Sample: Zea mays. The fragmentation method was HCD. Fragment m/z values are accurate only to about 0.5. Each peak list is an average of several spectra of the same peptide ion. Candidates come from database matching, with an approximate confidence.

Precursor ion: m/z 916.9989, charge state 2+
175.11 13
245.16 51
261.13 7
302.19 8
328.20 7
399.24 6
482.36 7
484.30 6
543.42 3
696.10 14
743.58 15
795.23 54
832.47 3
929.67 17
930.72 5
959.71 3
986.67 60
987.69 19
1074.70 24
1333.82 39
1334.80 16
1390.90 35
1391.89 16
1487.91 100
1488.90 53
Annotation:
175.11  y(1)
245.16  b(2)
328.20  b(3)-H2O
482.36  b(5)-H2O
696.10  y(14)^2
743.58  y(7)
795.23  y(16)^2
929.67  y(9)
930.72  y(9) isotope
986.67  y(10)
987.69  y(10) isotope
1333.82  y(13)
1334.80  y(13) isotope
1390.90  y(14)
1391.89  y(14) isotope
1487.91  y(15)
Likeliest peptide: PFTPGPYSGVSTLALVAR
Est. probability: 0.99
Formula: C85H133N21O24; Intensity explained: 81%; Bond coverage: 8 of 17